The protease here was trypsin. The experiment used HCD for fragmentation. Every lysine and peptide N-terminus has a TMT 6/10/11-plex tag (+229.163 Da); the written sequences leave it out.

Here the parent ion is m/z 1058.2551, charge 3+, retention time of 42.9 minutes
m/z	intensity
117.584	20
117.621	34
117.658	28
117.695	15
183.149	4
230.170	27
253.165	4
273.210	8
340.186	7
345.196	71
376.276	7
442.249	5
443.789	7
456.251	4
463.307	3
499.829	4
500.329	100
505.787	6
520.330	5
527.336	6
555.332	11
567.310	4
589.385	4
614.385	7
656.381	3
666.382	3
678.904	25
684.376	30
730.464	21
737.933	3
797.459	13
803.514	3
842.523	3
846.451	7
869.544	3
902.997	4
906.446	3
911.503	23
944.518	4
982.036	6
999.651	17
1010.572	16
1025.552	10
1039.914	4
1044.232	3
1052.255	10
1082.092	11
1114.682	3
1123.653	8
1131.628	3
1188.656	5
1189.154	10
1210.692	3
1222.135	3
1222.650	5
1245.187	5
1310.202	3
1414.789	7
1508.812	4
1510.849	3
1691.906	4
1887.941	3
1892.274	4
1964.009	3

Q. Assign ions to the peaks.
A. 376.276 y1 +K | 463.307 y2 +S | 520.330 y3 +G | 730.464 y5 +PL | 443.789 y6++ +R | 999.651 y7 +I | 500.329 y7++ | 1114.682 y8 +D | 614.385 y9++ +I | 678.904 y10++ +E | 1691.906 y13 +GYD | 846.451 y13++ | 902.997 y14++ +L | 982.036 y16++ +GT | 1025.552 y17++ +S | 1082.092 y18++ +L | 1131.628 y19++ +V | 1188.656 y20++ +N | 1245.187 y21++ +L | 1414.789 y24++ +PIE | 345.196 b1 +D | 442.249 b2 +P | 555.332 b3 +I | 684.376 b4 +E | 797.459 b5 +L | 911.503 b6 +N | 1010.572 b7 +V | 1123.653 b8 +L | 1210.692 b9 +S | 1222.135 b20++ | 869.544 y6-NH3 | 944.518 y15-H2O++ | 527.336 a3 | 656.381 a4 | 1052.255 prec-H2O+++ | 340.186 internal PIE | 567.310 internal PIELN | 666.382 internal PIELNV | 230.170 intact tag | 1189.154 y20++ M+1

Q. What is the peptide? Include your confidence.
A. DPIELNVLSGTLGYDEIDIRPLGSK (90%)

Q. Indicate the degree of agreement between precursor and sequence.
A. The error is +0.1 ppm, given a calculated m/z of 1058.2550.

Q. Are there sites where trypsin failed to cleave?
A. Missed cleavages: none.

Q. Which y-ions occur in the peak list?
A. y1, y2, y3, y5, y6, y7, y8, y9, y10, y13, y14, y16, y17, y18, y19, y20, y21 and y24.